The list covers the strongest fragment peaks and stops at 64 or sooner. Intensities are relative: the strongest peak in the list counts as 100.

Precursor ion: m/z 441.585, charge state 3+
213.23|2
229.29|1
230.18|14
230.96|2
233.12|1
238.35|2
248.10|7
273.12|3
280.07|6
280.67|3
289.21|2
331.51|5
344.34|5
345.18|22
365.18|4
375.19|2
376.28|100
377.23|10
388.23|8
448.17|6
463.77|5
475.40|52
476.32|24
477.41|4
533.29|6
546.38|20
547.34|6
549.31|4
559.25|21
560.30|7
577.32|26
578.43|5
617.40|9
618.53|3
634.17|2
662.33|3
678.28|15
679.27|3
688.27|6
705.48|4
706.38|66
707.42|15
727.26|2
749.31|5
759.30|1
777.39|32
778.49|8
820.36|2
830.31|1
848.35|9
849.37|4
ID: [TMT6plex]-DMTEAAVK[TMT6plex] (0.99)
Elemental formula: C51[13C]8H101N11[15N]2O18S
Bonds covered: 6 of 7
Organism: Mus musculus
Assignments:
b1+ 345.18
y1+ 376.28
y1+ 13C 377.23
a2+ 448.17
y2+ 475.40
y3+ 546.38
y3+ 13C 547.34
a3+ 549.31
b3-H2O+ 559.25
b3-H2O+ 13C 560.30
b3+ 577.32
b3+ 13C 578.43
y4+ 617.40
y4+ 13C 618.53
b4+ 706.38
b4+ 13C 707.42
b5+ 777.39
b5+ 13C 778.49
b6+ 848.35
b6+ 13C 849.37

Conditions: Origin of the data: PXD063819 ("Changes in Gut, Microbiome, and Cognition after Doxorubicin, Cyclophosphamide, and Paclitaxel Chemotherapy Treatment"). This sample is of Mus musculus origin. Cleaved with trypsin. The measurements were made on Orbitrap Eclipse. The fragment scans are low resolution (about ±0.5 m/z).